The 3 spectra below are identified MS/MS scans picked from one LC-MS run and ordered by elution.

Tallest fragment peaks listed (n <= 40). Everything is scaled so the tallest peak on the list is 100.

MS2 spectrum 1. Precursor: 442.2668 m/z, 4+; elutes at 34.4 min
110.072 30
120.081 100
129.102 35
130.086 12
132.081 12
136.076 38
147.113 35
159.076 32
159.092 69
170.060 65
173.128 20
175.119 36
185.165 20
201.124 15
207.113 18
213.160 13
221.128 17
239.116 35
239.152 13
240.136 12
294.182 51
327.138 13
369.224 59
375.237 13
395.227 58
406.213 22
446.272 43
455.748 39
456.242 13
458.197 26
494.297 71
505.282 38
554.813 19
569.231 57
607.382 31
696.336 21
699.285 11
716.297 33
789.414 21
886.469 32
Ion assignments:
y1+	175.119
y3+	375.237
y4+	446.272
b7++	406.213
b8++	455.748
b9++	505.282
b10++	554.813
imm(H)	110.072
imm(Y)	136.076
Putative IDs:
1) YSGLRPHVVVLVATVR (good)
Formula: C81H136N24O20
Monoisotopic mass: 1765.0363 Da
Neutral mass: 1765.038 Da

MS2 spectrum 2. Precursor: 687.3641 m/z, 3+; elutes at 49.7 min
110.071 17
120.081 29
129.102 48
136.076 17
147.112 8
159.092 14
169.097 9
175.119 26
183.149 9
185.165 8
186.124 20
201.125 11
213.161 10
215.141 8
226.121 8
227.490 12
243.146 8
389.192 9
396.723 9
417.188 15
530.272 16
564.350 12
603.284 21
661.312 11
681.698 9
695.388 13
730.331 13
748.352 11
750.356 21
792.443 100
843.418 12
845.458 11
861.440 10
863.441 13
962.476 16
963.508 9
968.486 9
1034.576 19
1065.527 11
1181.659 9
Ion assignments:
y1+	175.119
y4+	564.350
y5+	695.388
y6+	792.443
y6++	396.723
y9+	1034.576
y10+	1181.659
b4-H2O+	417.188
b5-H2O+	530.272
b6-H2O+	661.312
b7-H2O+	748.352
b8-H2O+	861.440
b10-H2O+	1065.527
precursor-NH3+++	681.698
int(PA)	169.097
int(GK)	186.124
int(SL)	201.125
int(GGK)	243.146
imm(H)	110.071
imm(F)	120.081
imm(Y)	136.076
Putative IDs:
1) EPAHLMSLFGGKPMIIYR (good)
Formula: C95H150N24O23S2
Monoisotopic mass: 2059.0747 Da
Neutral mass: 2059.070 Da

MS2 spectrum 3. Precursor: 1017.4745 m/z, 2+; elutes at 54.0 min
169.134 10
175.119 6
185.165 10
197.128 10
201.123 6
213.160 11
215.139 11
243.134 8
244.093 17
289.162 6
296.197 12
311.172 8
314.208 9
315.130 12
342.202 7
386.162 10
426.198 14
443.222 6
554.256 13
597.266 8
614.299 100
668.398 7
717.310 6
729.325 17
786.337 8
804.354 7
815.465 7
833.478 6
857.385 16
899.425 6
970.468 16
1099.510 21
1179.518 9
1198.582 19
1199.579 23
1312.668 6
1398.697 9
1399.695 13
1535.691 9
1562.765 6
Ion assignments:
y10+	1179.518
y13+	1535.691
b2+	244.093
b3+	315.130
Putative IDs:
1) NEAAINEIMEDLDTNVDK (good)
Formula: C83H136N22O35S
Monoisotopic mass: 2032.9259 Da
Neutral mass: 2032.934 Da
Another precursor seems to contribute: IVTLTSAFVPVNDQYSIVELQDPNNNR (3+), giving y1+ 175.119, b2+ 213.160, y2+ 289.162, b3+ 314.208, y5+ 614.299, y6+ 729.325, b8+ 833.478, y7+ 857.385, y8+ 970.468, y9+ 1099.510, y10+ 1198.582, y12+ 1398.697

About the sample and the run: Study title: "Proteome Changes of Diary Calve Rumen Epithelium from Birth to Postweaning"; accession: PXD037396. organism=Bos taurus. Sample details: strain: Holstein; material: rumen epithelium. The protease here was trypsin. The measurements used Q Exactive HF as the mass spectrometer and HCD for fragmentation.